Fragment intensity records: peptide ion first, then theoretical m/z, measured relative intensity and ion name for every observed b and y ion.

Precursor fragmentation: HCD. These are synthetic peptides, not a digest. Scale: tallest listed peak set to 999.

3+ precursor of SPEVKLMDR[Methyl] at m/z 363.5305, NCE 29
185.09=110 [b2]
189.13=460 [y1]
274.65=40 [y4^2]
304.16=280 [y2]
314.13=70 [b3]
338.69=280 [y5^2]
388.23=130 [y6^2]
393.21=10 [b7^2]
435.20=999 [y3]
452.75=120 [y7^2]
501.28=150 [y8^2]
548.29=909 [y4]
676.38=400 [y5]
775.45=190 [y6]
904.49=80 [y7]

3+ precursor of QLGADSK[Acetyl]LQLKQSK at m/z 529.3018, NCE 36
147.11=210 [y1]
234.14=440 [y2]
242.15=310 [b2]
299.17=30 [b3]
362.20=370 [y3]
422.77=120 [y7^2]
490.30=609 [y4]
507.82=340 [y8^2]
551.33=689 [y9^2]
603.38=699 [y5]
608.85=879 [y10^2]
644.37=190 [y11^2]
672.88=779 [y12^2]
729.42=40 [y13^2]
731.44=629 [y6]
742.37=80 [b7]
844.53=999 [y7]
855.46=30 [b8]
1014.63=140 [y8]
1101.66=100 [y9]
1216.69=80 [y10]

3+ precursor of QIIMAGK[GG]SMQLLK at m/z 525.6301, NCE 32
147.11=340 [y1]
242.15=150 [b2]
260.20=260 [y2]
355.23=70 [b3]
360.21=20 [y6^2]
373.28=160 [y3]
481.28=150 [y7^2]
486.27=30 [b4]
501.34=150 [y4]
509.79=180 [y8^2]
545.31=250 [y9^2]
557.31=20 [b5]
610.83=250 [y10^2]
632.38=260 [y5]
667.37=80 [y11^2]
719.41=999 [y6]
943.50=60 [b8]
961.55=70 [y7]
1018.57=240 [y8]
1074.54=40 [b9]
1089.61=210 [y9]
1220.65=50 [y10]

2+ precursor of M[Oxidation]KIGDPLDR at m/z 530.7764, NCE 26
175.12=140 [y1]
276.14=390 [b2]
389.22=410 [b3]
446.24=30 [b4]
457.26=60 [y8^2]
500.28=999 [y4]
561.27=400 [b5]
615.31=60 [y5]
672.33=739 [y6]
785.42=709 [y7]
886.43=60 [b8]
913.51=50 [y8]

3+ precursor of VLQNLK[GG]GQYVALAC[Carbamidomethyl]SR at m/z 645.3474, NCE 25
175.12=20 [y1]
213.16=140 [b2]
262.15=20 [y2]
303.66=50 [y5^2]
339.17=30 [y6^2]
341.22=60 [b3]
388.71=30 [y7^2]
422.18=160 [y3]
455.26=50 [b4]
493.22=460 [y4]
498.29=30 [b8^2]
562.78=30 [y10^2]
568.35=120 [b5]
579.82=120 [b9^2]
606.30=480 [y5]
629.35=60 [b10^2]
664.87=60 [b11^2]
677.34=999 [y6]
683.85=140 [y11^2]
721.41=10 [b12^2]
740.39=60 [y12^2]
776.41=310 [y7]
797.41=130 [y13^2]
810.48=70 [b6]
861.44=170 [y14^2]
917.98=50 [y15^2]
939.47=150 [y8]
995.56=60 [b8]
1067.53=10 [y9]
1124.55=80 [y10]
1158.63=70 [b9]
1257.69=20 [b10]

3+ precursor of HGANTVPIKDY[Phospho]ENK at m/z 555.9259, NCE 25
147.11=100 [y1]
195.09=90 [b2]
241.11=60 [b5^2]
261.16=160 [y2]
290.65=140 [b6^2]
339.17=70 [b7^2]
380.17=50 [b4]
438.68=160 [y6^2]
481.22=689 [b5]
517.27=60 [b10^2]
543.75=999 [y8^2]
580.28=500 [b6]
633.23=50 [y4]
703.31=130 [b12^2]
736.35=90 [y12^2]
748.25=220 [y5]
760.33=70 [b13^2]
764.86=350 [y13^2]
790.42=110 [b8]
876.35=210 [y6]
989.43=80 [y7]
1086.49=609 [y8]

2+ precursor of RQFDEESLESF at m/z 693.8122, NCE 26
166.09=490 [y1]
253.12=669 [y2]
382.16=90 [y3]
432.24=20 [b3]
446.69=90 [b7^2]
503.24=70 [b8^2]
547.26=70 [b4]
567.76=160 [b9^2]
611.27=120 [b10^2]
676.30=110 [b5]
805.35=260 [b6]
892.38=430 [b7]
1005.46=609 [b8]
1134.51=999 [b9]
1221.54=150 [b10]

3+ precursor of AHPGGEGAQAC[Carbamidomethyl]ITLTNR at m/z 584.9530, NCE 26
175.12=30 [y1]
209.10=190 [b2]
289.16=70 [y2]
302.67=30 [y5^2]
303.64=20 [b7^2]
339.15=150 [b8^2]
359.22=30 [y6^2]
390.21=290 [y3]
403.18=240 [b9^2]
438.70=180 [b10^2]
439.23=80 [y7^2]
474.75=30 [y8^2]
503.29=290 [y4]
518.72=140 [b11^2]
549.24=50 [b6]
575.26=50 [b12^2]
604.34=999 [y5]
606.26=100 [b7]
625.78=70 [b13^2]
677.30=230 [b8]
717.43=450 [y6]
772.88=80 [y15^2]
805.36=230 [b9]
876.40=220 [b10]
877.46=350 [y7]
948.49=200 [y8]
1036.43=110 [b11]
1149.51=20 [b12]

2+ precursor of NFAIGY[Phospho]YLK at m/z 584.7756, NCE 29
147.11=50 [y1]
260.20=30 [y2]
262.12=529 [b2]
333.16=500 [b3]
418.70=30 [y6^2]
423.26=60 [y3]
446.24=20 [b4]
527.75=20 [y8^2]
666.29=50 [y4]
723.31=779 [y5]
836.40=699 [y6]
907.43=999 [y7]
1054.50=30 [y8]

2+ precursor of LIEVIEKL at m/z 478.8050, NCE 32
132.10=999 [y1]
227.18=649 [b2]
260.20=809 [y2]
356.22=280 [b3]
389.24=430 [y3]
502.32=280 [y4]
601.39=360 [y5]
730.43=879 [y6]
843.52=240 [y7]

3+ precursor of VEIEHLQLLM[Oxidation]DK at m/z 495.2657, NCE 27
147.11=30 [y1]
229.12=290 [b2]
262.14=40 [y2]
409.18=70 [y3]
425.23=10 [b7^2]
507.28=360 [y8^2]
522.26=80 [y4]
571.80=160 [y9^2]
608.30=20 [b5]
628.34=999 [y10^2]
635.34=100 [y5]
692.86=809 [y11^2]
763.40=110 [y6]
876.49=110 [y7]
1013.54=60 [y8]
1142.59=10 [y9]